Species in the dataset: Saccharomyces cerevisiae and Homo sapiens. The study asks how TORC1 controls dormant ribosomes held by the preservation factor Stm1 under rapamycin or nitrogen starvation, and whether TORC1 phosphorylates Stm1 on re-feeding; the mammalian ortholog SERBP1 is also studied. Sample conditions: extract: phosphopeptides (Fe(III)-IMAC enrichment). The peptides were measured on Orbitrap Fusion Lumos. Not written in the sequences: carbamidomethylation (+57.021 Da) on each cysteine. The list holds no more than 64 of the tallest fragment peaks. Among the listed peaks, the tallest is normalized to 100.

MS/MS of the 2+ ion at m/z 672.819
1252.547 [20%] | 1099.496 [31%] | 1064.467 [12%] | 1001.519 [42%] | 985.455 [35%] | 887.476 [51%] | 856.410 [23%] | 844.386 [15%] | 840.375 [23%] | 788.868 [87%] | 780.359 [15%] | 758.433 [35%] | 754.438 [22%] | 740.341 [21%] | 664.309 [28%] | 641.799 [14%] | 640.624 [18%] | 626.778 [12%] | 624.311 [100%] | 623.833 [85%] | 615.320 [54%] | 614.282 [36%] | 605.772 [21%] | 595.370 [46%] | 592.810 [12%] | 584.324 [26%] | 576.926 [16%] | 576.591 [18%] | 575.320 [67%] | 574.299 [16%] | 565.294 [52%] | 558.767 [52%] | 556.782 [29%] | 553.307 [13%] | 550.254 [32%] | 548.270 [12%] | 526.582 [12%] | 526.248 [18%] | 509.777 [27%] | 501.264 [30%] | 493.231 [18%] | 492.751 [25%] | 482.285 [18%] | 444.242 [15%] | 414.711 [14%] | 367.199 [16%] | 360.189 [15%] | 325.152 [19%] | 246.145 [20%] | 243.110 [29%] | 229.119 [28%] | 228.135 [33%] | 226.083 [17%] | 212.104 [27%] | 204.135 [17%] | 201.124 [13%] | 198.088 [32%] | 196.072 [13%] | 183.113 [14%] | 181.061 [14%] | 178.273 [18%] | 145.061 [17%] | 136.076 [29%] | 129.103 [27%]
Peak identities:
- 246.145: y2 +QV
- 360.189: y3 +N
- 856.410: b6
- 985.455: b7 +E
- 493.231: b7++
- 1099.496: b8 +N
- 550.254: b8++
- 614.282: b9++ +Q
- 228.135: y2-H2O
- 229.119: y2-NH3
- 482.285: b4-H3PO4
- 595.370: b5-H3PO4
- 758.433: b6-H3PO4
- 887.476: b7-H3PO4
- 444.242: b7-H3PO4++
- 1001.519: b8-H3PO4
- 501.264: b8-H3PO4++
- 565.294: b9-H3PO4++
- 605.772: b9-NH3++
- 623.833: p-H3PO4++
- 664.309: p-NH3++
- 136.076: Y immonium
Suggested sequence: KRQS[Phospho]LYENQV (confidence 0.99)
Modified residues: phosphorylation on S4
Elemental formula: C54H90N17O21P
Bonds covered: 4 of 9
Neutral mass: 1343.623 Da
Residues whose order the peaks leave open: K1-Y6